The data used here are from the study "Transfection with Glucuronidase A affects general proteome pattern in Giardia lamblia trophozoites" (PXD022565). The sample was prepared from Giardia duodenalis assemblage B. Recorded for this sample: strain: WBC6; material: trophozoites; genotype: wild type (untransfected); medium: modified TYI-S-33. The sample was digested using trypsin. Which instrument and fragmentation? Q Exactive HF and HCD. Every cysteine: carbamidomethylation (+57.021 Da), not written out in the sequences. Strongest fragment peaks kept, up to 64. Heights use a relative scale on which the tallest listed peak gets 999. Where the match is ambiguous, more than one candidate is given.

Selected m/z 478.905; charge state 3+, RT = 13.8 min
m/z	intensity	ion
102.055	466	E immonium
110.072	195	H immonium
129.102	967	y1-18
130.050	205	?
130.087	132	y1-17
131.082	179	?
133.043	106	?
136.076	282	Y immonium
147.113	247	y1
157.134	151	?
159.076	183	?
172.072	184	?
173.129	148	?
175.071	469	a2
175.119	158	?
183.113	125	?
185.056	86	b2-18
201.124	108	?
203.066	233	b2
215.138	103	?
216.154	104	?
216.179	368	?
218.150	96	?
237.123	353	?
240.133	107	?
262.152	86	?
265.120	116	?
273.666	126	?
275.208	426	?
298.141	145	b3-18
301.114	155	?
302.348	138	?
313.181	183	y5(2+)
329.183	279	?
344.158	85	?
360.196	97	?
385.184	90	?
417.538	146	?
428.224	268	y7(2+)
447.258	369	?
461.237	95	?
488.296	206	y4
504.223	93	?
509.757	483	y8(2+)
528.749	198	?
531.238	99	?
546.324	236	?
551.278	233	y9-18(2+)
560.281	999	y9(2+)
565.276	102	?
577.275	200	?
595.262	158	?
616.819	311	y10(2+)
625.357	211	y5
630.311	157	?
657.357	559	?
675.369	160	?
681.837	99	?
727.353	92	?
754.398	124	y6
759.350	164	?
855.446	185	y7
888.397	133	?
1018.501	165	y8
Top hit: DSLTYTEHGQRK (confident, 99%)
Elemental formula: C60H95N19O22; Backbone bonds with an ion: 8 of 11; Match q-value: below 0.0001; Source protein: Histone H4 (QR46_4848, A0A132NMD7); Location: 65-76; Precursor neutral mass: 1433.693 Da; Residues whose order the peaks leave open: D1-S2, G9-R11
Probable co-eluting peptide: ASEKDVEEVGDKK (3+), giving b2 (159.076), y2 (275.208), y4 (447.258), b5 (531.238), y5 (546.324), b6 (630.311), y6 (675.369), b7 (759.350), b8 (888.397)